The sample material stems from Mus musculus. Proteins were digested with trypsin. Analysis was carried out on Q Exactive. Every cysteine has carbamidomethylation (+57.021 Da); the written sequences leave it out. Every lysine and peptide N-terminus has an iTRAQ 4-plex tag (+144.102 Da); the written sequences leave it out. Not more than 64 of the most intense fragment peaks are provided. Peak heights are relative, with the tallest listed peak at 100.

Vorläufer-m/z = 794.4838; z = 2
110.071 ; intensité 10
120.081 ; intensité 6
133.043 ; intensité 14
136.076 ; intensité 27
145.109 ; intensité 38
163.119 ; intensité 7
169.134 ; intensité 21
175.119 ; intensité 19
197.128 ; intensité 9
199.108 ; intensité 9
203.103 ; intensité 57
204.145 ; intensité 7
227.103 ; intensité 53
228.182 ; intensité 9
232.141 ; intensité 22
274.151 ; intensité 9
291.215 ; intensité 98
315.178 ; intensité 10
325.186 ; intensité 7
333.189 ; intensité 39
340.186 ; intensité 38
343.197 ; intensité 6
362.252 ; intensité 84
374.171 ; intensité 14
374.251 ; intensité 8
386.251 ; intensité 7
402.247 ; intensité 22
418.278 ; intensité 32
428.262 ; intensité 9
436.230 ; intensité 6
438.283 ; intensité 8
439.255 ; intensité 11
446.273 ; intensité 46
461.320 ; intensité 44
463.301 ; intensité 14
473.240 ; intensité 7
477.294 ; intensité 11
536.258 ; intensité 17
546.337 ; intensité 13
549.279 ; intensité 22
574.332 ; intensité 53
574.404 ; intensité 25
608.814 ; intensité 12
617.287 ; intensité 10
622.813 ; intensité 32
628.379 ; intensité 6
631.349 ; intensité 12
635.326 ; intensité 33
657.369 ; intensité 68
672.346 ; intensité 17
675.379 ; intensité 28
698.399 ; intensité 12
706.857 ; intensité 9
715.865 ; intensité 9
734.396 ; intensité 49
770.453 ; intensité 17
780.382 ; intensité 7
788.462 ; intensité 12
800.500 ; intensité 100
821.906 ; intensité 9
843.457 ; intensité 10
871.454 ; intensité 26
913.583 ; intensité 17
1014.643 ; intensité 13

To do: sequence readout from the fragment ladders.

A neutral mass of 1586.953 Da follows from the precursor at m/z 794.4838 with charge 2+.

Starting from water plus a proton (19.018), the y series reads from the C-terminus:
y1 291.215: +272.197 = K(+144.10)
y2 362.252: +71.037 = A
y3 461.320: +99.068 = V
y4 574.404: +113.084 = L/I
y6 800.500: +226.096 = a gap that fits E + P (order open)
y7 913.583: +113.083 = L/I
From the last y ion to the whole peptide (MH+): 674.38 = a stretch of undetermined residues

b series, N-terminal residue first, counted from a proton (1.007):
b1 232.141: +231.134 = S with the terminal +144.10
b2 333.189: +101.048 = T
b3 446.273: +113.084 = L/I
b4 574.332: +128.059 = Q
b5 675.379: +101.047 = T
b6 788.462: +113.083 = L/I

Putting the steps together: STLQTL[226.096]LVAK. This is not a full sequence. L stands for leucine or isoleucine, which have the same mass.

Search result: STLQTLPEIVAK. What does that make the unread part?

The gap of 226.096 is PE, calculated 226.095.
Total: 1586.949 Da calculated, 1586.953 Da from the precursor.

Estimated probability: 0.99
Annotated peaks:
mz,ion
800.500,y6
291.215,y1
362.252,y2
657.369,b5-18
574.332,b4
227.103,PE internal
446.273,b3
461.320,y3
333.189,b2
145.109,intact tag
340.186,LPE internal
418.278,a3
675.379,b5
574.404,y4
232.141,b1
913.583,y7
770.453,b6-18
546.337,a4
788.462,b6
439.255,PEIV internal
315.178,b2-18
428.262,b3-18
199.108,PE-28 internal
204.145,a1
325.186,TLQ-18 internal
343.197,TLQ internal